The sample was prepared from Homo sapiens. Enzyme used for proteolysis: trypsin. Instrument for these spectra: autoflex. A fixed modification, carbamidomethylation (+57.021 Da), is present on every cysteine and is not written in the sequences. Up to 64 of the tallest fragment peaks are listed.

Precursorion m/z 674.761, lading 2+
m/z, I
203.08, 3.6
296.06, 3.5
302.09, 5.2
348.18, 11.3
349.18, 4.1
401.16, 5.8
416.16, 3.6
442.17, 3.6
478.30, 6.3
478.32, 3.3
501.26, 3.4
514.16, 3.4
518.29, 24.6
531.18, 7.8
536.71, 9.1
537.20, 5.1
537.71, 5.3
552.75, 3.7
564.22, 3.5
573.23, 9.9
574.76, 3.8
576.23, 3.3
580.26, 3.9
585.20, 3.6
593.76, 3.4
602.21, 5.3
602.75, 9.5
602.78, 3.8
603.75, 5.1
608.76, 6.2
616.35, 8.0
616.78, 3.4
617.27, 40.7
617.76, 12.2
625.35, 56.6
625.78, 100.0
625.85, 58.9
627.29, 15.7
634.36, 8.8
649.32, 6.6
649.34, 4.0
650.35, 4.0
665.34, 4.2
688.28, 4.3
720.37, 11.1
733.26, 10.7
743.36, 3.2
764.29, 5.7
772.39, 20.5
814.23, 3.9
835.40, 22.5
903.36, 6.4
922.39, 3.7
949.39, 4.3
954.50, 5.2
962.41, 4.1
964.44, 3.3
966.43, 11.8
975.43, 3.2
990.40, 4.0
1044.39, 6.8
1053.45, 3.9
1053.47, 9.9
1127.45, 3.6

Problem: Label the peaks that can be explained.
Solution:
- 625.78: parent-H3PO4^2
- 518.29: y5
- 835.40: y8
- 966.43: y9
- 348.18: y3
- 720.37: y7
- 733.26: b7-H3PO4
- 1053.47: y10
- 531.18: b5-H3PO4
- 903.36: b9-H3PO4
- 602.21: b6-H3PO4
- 990.40: b10-H3PO4
- 649.34: y6
- 416.16: b4-H3PO4
- 296.06: b2
- 501.26: y5-NH3

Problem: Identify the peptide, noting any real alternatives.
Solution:
- S[Phospho]QSMDAMGLSNK	99%

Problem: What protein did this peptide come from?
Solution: Rap1 GTPase-activating protein 1 (RAP1GAP, P47736), residues 439 to 450.